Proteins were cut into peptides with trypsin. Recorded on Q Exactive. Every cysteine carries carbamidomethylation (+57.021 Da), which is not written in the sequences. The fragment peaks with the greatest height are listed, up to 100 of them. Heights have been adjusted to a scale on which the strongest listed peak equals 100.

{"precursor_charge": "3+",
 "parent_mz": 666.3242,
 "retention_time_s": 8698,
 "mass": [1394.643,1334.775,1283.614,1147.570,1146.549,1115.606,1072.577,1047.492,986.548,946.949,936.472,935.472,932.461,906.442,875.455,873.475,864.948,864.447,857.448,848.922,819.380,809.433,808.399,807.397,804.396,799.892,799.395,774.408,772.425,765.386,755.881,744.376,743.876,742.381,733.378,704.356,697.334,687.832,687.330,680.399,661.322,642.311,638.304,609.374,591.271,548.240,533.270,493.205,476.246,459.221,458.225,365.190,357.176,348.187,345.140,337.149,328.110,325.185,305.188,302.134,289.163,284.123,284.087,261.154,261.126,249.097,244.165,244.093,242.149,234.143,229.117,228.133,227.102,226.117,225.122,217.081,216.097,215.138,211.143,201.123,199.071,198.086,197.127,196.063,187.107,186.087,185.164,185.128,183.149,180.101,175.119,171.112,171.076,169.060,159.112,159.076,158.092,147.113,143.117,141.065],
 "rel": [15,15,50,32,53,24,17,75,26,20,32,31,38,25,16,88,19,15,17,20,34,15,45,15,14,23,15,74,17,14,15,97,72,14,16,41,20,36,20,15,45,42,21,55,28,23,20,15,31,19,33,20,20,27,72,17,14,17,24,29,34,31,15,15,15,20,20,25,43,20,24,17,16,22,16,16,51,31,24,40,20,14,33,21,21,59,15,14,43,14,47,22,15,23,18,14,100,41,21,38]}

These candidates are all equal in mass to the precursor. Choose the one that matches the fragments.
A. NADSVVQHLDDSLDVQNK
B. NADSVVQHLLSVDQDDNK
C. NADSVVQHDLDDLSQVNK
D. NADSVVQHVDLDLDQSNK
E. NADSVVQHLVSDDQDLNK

Candidate D.

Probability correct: 0.99
Annotation:
158.092  a2
1047.492  y9
186.087  b2
1146.549  y10
1283.614  y11
642.311  y11++
704.356  y6
147.113  y1
932.461  y8
819.380  y7
458.225  y8-NH3++
284.123  int(DSV-H2O)
476.246  y4
302.134  int(DSV)
591.271  y5
348.187  y3
906.442  y16++
169.060  b2-NH3
638.304  b12-H2O++
687.330  y6-NH3
697.334  y12-H2O++
365.190  int(VQH)
357.176  int(LDQ)
848.922  y15++
459.221  y4-NH3
261.154  y2
284.087  b3-NH3
1394.643  y12-NH3
755.881  y13++
Looks chimeric with: TNEIVILSGDGGR (2+, m/z 665.85): y1 175.119, b2 216.097, y3 289.163, b3 345.140, y6 548.240, y7 661.322, y8 774.408, y9 873.475, y11 1115.606